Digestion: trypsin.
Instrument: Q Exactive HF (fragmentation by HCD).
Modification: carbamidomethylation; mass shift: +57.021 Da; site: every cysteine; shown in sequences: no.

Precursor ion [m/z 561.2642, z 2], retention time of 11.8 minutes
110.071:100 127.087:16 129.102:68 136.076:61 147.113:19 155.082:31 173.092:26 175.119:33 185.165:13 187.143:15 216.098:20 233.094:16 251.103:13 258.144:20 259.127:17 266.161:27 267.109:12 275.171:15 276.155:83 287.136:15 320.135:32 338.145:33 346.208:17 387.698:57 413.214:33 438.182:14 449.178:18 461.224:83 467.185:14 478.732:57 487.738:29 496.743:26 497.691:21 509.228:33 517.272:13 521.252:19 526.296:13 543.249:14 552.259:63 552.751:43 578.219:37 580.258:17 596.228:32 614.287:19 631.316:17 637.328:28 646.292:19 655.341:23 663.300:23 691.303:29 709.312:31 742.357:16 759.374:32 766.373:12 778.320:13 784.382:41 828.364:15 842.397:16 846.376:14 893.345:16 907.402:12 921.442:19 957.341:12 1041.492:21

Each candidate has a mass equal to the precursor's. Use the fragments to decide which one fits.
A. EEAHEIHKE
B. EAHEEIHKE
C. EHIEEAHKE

B. Series b and y, matched ions: 10 for A, 14 for B and 8 for C.

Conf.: 0.99
Fragment assignments:
* 276.155 = y2
* 413.214 = y3
* 526.296 = y4
* 655.341 = y5
* 784.382 = y6
* 921.442 = y7
* 461.224 = y7++
* 496.743 = y8++
* 338.145 = b3
* 467.185 = b4
* 596.228 = b5
* 709.312 = b6
* 846.376 = b7
* 487.738 = b8++
* 258.144 = y2-H2O
* 259.127 = y2-NH3
* 637.328 = y5-H2O
* 766.373 = y6-H2O
* 320.135 = b3-H2O
* 449.178 = b4-H2O
* 578.219 = b5-H2O
* 691.303 = b6-H2O
* 828.364 = b7-H2O
* 478.732 = b8-H2O++
* 173.092 = a2
* 552.259 = precursor-H2O++
* 552.751 = precursor-NH3++
* 266.161 = int. HK
* 267.109 = int. HE
* 110.071 = Imm-H